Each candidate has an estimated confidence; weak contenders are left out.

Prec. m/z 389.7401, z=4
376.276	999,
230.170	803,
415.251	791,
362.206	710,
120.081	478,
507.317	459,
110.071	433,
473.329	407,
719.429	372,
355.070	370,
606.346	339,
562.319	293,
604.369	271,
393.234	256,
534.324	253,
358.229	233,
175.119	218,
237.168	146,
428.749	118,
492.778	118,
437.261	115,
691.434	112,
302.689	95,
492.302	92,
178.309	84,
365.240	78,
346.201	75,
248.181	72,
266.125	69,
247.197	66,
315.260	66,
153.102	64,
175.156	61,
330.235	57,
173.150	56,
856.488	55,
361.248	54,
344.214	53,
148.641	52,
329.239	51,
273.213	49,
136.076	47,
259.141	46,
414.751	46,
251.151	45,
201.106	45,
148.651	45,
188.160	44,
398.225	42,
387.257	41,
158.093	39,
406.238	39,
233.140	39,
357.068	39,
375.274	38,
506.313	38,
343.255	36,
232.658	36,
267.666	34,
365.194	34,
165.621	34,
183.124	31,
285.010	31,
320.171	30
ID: [TMT6plex]-YVNIHQVPK[TMT6plex]
Confidence: almost certain
Modified residues: a TMT 6/10/11-plex tag on the N-terminus and a TMT 6/10/11-plex tag on K9; Chemical formula: C67[13C]8H120N16[15N]2O17; Calculated monoisotopic mass: 1554.9288 Da; Share of listed intensity explained: 42%; Cleavages seen: 8 of 8; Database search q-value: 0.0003; Protein's organism: Arabidopsis thaliana; Observed mass: 1554.931 Da; Residues whose order the peaks leave open: none
Assignments:
376.276	999 (y1),
230.170	803 (tag ion),
415.251	791 (?),
362.206	710 (?),
120.081	478 (?),
507.317	459 (?),
110.071	433 (Imm-H),
473.329	407 (y2),
719.429	372 (b4),
355.070	370 (?),
606.346	339 (b3),
562.319	293 (?),
604.369	271 (?),
393.234	256 (b1),
534.324	253 (?),
358.229	233 (?),
175.119	218 (?),
237.168	146 (y2²⁺),
428.749	118 (b5²⁺),
492.778	118 (b6²⁺),
437.261	115 (?),
691.434	112 (a4),
302.689	95 (?),
492.302	92 (b2),
178.309	84 (?),
365.240	78 (a1),
346.201	75 (?),
248.181	72 (?),
266.125	69 (?),
247.197	66 (?),
315.260	66 (?),
153.102	64 (?),
175.156	61 (?),
330.235	57 (?),
173.150	56 (?),
856.488	55 (b5),
361.248	54 (?),
344.214	53 (?),
148.641	52 (?),
329.239	51 (?),
273.213	49 (?),
136.076	47 (Imm-Y),
259.141	46 (?),
414.751	46 (?),
251.151	45 (?),
201.106	45 (?),
148.651	45 (?),
188.160	44 (?),
398.225	42 (?),
387.257	41 (?),
158.093	39 (?),
406.238	39 (?),
233.140	39 (?),
357.068	39 (?),
375.274	38 (?),
506.313	38 (?),
343.255	36 (?),
232.658	36 (?),
267.666	34 (?),
365.194	34 (int NIH),
165.621	34 (?),
183.124	31 (?),
285.010	31 (?),
320.171	30 (?)

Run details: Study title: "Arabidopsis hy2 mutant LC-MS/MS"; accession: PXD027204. Sample origin: Arabidopsis thaliana. Experimental condition: strain: Col-4; material: seedlings; genotype: wild type; medium: half-strength Murashige and Skoog, 1% sucrose, agar; fraction: 5. Cleaved with trypsin. Instrument = Orbitrap Fusion Lumos; fragmentation = HCD.